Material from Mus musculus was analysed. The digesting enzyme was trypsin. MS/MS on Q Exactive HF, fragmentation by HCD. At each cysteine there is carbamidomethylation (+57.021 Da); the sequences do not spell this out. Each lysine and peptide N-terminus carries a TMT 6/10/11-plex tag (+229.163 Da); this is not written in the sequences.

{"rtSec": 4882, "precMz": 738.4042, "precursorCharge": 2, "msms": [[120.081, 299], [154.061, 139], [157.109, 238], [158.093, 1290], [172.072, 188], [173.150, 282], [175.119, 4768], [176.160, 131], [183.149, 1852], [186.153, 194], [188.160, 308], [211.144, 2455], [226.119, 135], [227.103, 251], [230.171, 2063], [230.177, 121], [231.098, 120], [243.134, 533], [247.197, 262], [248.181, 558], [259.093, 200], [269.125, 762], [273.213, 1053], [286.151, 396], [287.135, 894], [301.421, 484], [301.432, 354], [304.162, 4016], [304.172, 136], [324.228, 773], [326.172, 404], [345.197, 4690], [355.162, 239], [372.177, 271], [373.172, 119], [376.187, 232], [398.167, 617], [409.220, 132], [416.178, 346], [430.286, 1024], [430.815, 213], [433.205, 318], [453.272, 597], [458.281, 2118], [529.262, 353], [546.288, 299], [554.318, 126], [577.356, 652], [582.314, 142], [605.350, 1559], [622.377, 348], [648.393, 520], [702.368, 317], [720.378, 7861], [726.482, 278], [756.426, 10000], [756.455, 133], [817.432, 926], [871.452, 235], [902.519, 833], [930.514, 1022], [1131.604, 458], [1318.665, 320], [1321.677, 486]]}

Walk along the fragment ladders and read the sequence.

The precursor is at m/z 738.4042, its charge is 2+, and its neutral mass is 1474.794 Da.

y ions in order from the C-terminus, measured from water plus a proton (19.018):
y1 175.119: +156.101 = R
y2 304.162: +129.043 = E
y3 433.205: +129.043 = E
y4 546.288: +113.083 = L/I
y6 756.426: +210.138 = a gap that may be L/I + P (this step gives no order)
y7 871.452: +115.026 = D
y9 1131.604: +260.152 = a gap that may be F + L/I (this step gives no order)
Mass difference, last y ion to MH+: 344.20 = D with the terminal +229.16

b ions in order from the N-terminus, measured from a proton (1.007):
b1 345.197: +344.190 = D with the terminal +229.16
b2 458.281: +113.084 = L/I
b3 605.350: +147.069 = F
b4 720.378: +115.028 = D
b5 817.432: +97.054 = P
b6 930.514: +113.082 = L/I

So the match is DLFDPIIEER, and its mass works out to 1474.787 Da. Telling L from I takes more than these masses.

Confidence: 99%
Matched peaks: Imm-F = 120.08, y1-H2O+ = 157.11, y1-NH3+ = 158.09, y1+ = 175.12, internal PI-CO = 183.15, internal PI = 211.14, intact tag = 230.17, internal EE-CO = 231.10, internal IE = 243.13, internal EE = 259.09, y2-H2O+ = 286.15, y2-NH3+ = 287.14, y2+ = 304.16, internal PII = 324.23, internal DPI = 326.17, b1+ = 345.20, internal IEE = 372.18, internal LFD = 376.19, y3-NH3+ = 416.18, a2+ = 430.29, y3+ = 433.21, internal PIIE = 453.27, b2+ = 458.28, y4-NH3+ = 529.26, y4+ = 546.29, a3+ = 577.36, internal PIIEE = 582.31, b3+ = 605.35, b4-H2O+ = 702.37, b4+ = 720.38, y6+ = 756.43, b5+ = 817.43, y7+ = 871.45, a6+ = 902.52, b6+ = 930.51, y9+ = 1131.60